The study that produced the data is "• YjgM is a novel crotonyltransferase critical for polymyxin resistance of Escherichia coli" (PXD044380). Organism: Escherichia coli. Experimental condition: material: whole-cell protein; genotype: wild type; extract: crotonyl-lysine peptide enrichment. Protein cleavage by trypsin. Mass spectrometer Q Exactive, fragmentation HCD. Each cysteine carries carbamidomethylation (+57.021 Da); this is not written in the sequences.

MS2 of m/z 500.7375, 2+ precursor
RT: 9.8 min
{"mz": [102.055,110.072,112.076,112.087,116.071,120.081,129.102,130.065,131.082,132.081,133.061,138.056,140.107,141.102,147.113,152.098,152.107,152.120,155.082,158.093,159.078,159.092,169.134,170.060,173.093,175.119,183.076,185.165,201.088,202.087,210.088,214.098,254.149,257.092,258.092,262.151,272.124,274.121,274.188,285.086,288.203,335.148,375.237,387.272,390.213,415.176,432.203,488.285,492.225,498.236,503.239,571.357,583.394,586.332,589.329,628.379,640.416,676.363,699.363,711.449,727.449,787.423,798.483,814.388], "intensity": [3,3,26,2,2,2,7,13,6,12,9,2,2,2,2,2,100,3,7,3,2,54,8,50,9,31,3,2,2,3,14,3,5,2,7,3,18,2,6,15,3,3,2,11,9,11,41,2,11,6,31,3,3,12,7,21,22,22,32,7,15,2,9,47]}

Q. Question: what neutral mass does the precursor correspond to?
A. 999.460 Da, from (m/z − 1.00728) × 2.

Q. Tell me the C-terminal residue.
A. Arginine, written R.

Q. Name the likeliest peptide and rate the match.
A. WDK[+68.0262]APCR
Confidence: 99%
Could also be: -

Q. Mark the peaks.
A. {"W immonium": 159.09, "y6+": 814.39, "y3+": 432.20, "y5+": 699.36, "y1+": 175.12, "y4+": 503.24, "parent-NH3++": 492.23, "y3-NH3+": 415.18, "b3+": 498.24, "y2+": 335.15, "y1-NH3+": 158.09, "a2+": 274.12, "R-NH3 immonium": 112.09}